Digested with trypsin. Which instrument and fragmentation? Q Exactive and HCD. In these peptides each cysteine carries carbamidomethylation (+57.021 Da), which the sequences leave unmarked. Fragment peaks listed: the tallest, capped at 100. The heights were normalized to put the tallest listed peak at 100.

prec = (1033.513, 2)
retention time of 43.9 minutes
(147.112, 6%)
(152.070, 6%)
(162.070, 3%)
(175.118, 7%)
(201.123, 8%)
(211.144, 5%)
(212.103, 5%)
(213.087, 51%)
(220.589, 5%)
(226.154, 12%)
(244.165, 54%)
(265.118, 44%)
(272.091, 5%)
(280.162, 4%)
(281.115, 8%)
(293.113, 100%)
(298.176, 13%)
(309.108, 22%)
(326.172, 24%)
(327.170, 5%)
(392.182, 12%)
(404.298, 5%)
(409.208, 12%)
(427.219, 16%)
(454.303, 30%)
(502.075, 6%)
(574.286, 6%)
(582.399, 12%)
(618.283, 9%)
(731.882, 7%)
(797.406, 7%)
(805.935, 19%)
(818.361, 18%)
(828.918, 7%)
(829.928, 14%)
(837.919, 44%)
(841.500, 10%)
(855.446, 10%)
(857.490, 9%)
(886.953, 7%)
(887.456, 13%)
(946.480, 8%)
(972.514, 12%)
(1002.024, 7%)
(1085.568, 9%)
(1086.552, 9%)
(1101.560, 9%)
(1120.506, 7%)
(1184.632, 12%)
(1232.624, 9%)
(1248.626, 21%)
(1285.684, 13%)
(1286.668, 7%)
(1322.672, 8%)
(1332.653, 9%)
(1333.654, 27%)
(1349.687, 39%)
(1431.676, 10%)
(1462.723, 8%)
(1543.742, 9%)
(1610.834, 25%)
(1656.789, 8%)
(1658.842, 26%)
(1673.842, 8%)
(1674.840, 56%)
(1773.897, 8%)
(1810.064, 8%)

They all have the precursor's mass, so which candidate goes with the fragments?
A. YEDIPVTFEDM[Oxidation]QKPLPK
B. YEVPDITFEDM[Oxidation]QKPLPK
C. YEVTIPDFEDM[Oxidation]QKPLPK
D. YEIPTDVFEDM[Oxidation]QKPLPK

Answer: B (YEVPDITFEDM[Oxidation]QKPLPK). Ion matches (b and y): 13 for A, 16 for B, 14 for C and 12 for D.

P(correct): 0.99
Peak identities: 147.112 is y1 +K; 244.165 is y2 +P; 454.303 is y4 +PL; 582.399 is y5 +K; 857.490 is y7 +M[Oxidation]Q; 972.514 is y8 +D; 1101.560 is y9 +E; 1248.626 is y10 +F; 1349.687 is y11 +T; 731.882 is y12++ +I; 1674.840 is y14 +PD; 837.919 is y14++; 1773.897 is y15 +V; 887.456 is y15++; 293.113 is b2 +YE; 392.182 is b3 +V; 226.154 is y2-H2O; 1184.632 is y10-CH4SO; 1285.684 is y11-CH4SO; 1332.653 is y11-NH3; 1610.834 is y14-CH4SO; 828.918 is y14-H2O++; 265.118 is a2; 211.144 is internal PL; 213.087 is internal PD; 326.172 is internal EVP; 427.219 is internal PDIT; 574.286 is internal PDITF